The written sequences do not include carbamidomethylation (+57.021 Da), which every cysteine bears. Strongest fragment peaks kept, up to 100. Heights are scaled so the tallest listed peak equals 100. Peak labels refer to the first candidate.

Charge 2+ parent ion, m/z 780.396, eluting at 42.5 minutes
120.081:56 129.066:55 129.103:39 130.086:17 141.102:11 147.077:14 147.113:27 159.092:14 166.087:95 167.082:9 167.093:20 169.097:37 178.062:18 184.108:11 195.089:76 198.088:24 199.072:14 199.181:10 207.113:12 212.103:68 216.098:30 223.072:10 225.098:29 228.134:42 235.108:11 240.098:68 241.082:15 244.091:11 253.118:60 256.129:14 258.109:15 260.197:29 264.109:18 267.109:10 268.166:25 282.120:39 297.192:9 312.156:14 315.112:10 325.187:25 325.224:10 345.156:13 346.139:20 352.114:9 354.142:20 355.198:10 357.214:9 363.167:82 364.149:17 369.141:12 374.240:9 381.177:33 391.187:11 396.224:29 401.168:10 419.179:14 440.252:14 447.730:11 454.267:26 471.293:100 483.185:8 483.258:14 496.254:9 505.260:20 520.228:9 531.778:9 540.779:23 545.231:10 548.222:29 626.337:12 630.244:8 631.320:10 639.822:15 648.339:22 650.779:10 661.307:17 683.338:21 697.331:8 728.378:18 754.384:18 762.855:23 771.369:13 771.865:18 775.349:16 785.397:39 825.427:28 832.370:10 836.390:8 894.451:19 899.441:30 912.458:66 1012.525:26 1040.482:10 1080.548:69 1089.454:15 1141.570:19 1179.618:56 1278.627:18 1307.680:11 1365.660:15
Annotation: 166.087 [y1 +F], 253.118 [y2 +S], 381.177 [y3 +Q], 648.339 [y6 +PAV], 325.224 [b3 +KPV], 440.252 [b4 +D], 626.337 [b5 +W], 754.384 [b7 +GA], 825.427 [b8 +A], 912.458 [b9 +S], 505.260 [b10++ +P], 1080.548 [b11 +A], 540.779 [b11++], 1179.618 [b12 +V], 1307.680 [b13 +Q], 235.108 [y2-H2O], 363.167 [y3-H2O], 364.149 [y3-NH3], 894.451 [b9-H2O], 447.730 [b9-H2O++], 496.254 [b10-H2O++], 531.778 [b11-H2O++], 256.129 [internal-ASP], 268.166 [internal-PAV], 312.156 [internal-PVD], 355.198 [internal-SPAV], 396.224 [internal-PAVQ], 483.258 [internal-PAVQS], 120.081 [imm F], 159.092 [imm W]
Call: KPVDWGAASPAVQSF, 0.99
Formula: C72H106N18O21
Theoretical neutral mass: 1558.7780 Da
Bonds covered: 11 of 14
Protein match: Gamma-crystallin S (CRYGS, P06504)
Specificity: one end was not made by the enzyme
Residues the ladder does not order: K1-V3, G6-A7

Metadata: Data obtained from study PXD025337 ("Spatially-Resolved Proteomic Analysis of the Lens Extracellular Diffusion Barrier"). The sample is from Bos taurus. Recorded for this sample: material: lens cortex (laser capture microdissected). Digestion protease: trypsin. The instrument in this experiment was Q Exactive Plus; ions were fragmented by HCD.